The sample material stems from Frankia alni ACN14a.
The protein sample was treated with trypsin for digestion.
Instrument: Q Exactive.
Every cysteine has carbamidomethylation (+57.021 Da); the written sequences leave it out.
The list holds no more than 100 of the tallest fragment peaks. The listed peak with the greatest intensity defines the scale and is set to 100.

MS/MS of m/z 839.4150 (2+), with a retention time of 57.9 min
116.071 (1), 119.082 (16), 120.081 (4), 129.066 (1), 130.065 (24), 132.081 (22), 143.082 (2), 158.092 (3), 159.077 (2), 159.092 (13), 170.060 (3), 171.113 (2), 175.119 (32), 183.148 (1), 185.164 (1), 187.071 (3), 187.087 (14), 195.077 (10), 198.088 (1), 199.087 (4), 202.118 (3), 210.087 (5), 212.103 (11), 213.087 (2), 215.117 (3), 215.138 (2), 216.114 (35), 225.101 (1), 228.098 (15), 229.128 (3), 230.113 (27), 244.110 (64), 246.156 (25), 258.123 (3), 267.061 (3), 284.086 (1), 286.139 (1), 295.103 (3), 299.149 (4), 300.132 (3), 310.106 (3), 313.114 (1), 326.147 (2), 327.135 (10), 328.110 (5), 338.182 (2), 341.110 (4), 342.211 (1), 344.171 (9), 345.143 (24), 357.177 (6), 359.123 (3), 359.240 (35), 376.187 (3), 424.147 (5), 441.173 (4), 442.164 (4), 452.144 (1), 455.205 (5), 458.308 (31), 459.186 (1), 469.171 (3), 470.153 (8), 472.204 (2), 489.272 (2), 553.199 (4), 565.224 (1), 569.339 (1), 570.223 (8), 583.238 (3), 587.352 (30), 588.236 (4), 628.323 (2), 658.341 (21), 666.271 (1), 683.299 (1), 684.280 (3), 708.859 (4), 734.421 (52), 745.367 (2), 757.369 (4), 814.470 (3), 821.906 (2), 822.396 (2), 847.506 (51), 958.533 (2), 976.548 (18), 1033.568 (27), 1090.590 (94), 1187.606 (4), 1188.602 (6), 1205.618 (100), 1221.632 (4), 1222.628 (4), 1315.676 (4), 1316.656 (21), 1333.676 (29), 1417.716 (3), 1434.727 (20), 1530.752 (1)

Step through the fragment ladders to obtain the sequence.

Precursor neutral mass is 1676.815 Da (m/z 839.4150, charge state 2+).

y ions: C-terminus first, starting mass water plus a proton (19.018):
y1 175.119: +156.101 = R
y2 246.156: +71.037 = A
y3 359.240: +113.084 = L/I
y4 458.308: +99.068 = V
y5 587.352: +129.044 = E
y6 734.421: +147.069 = F
y7 847.506: +113.085 = L/I
y8 976.548: +129.042 = E
y9 1033.568: +57.020 = G
y10 1090.590: +57.022 = G
y11 1205.618: +115.028 = D
y12 1333.676: +128.058 = Q
y13 1434.727: +101.051 = T
The last y ion falls 243.10 short of MH+, which corresponds to a gap (could be D + Q, or E + N, or G + W, in either order)

From a start of one proton (1.007), the b ions read from the N-terminal end:
b2 244.110: +243.103 = a gap (could be D + K, or D + Q, or E + N, or G + W, in either order)
b(n) 588.236: +344.126 = a gap, not read here

From these steps alone: <243.103>TQDGGELFEVLAR. Each L may be isoleucine.

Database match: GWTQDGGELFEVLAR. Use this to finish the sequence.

GW accounts for the 243.103 gap (calc. 243.101).
Its calculated mass is 1676.816 Da, and the precursor gives 1676.815.

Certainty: 99%
Peak identities:
imm F 120.08
y1-NH3 158.09
internal-GE-CO 159.08
imm W 159.09
y1 175.12
internal-GE 187.07
internal-TQ-CO 202.12
internal-TQ-H2O 212.10
a2 216.11
y2-NH3 229.13
internal-TQ 230.11
b2 244.11
y2 246.16
y3-NH3 342.21
internal-TQD 345.14
internal-GGEL 357.18
internal-DGGE 359.12
y3 359.24
internal-FEV 376.19
b4-H2O 455.21
y4 458.31
internal-LFEV 489.27
y5-H2O 569.34
y5 587.35
b5 588.24
y12-H2O(2+) 658.34
b7-H2O 684.28
y13-H2O(2+) 708.86
y6 734.42
y7 847.51
y8-H2O 958.53
y8 976.55
y9 1033.57
y10 1090.59
y11-H2O 1187.61
y11-H2O 13C 1188.60
y11 1205.62
y12-H2O 1315.68
y12-NH3 1316.66
y12 1333.68
y13 1434.73